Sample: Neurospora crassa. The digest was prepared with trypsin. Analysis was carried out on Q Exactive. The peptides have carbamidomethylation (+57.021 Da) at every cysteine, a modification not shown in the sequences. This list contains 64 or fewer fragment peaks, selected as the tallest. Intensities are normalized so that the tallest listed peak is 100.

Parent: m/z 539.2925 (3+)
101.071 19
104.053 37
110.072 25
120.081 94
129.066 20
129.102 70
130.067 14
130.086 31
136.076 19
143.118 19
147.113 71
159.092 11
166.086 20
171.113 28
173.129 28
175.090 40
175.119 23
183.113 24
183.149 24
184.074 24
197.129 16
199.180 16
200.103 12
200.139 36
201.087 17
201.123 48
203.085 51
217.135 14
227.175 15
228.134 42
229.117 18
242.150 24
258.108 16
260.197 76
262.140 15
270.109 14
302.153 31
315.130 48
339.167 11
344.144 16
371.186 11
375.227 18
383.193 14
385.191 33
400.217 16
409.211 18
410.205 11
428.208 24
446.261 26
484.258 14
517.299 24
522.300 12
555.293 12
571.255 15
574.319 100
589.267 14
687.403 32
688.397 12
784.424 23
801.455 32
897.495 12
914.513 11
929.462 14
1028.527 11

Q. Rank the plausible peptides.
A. MAVAESLLNLGAADIK
Chance of being right: 99%

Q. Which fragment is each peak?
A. 104.053 -> M immonium, 129.102 -> y1-18, 130.086 -> y1-17, 147.113 -> y1, 175.090 -> a2, 200.103 -> internal-GAA, 203.085 -> b2, 242.150 -> internal-AVA, 258.108 -> internal-AAD, 260.197 -> y2, 302.153 -> b3, 315.130 -> internal-GAAD, 375.227 -> y3, 446.261 -> y4, 517.299 -> y5, 571.255 -> b6-18, 574.319 -> y6, 589.267 -> b6, 687.403 -> y7, 784.424 -> y8-17, 801.455 -> y8

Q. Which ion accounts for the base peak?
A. Ion y6 is the peak at m/z 574.319: the last 6 residues (GAADIK), charge 1+.

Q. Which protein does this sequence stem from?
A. Phosphoribosylformylglycinamidine synthase (NCU08685, Q7S8V0), residues 746 to 761.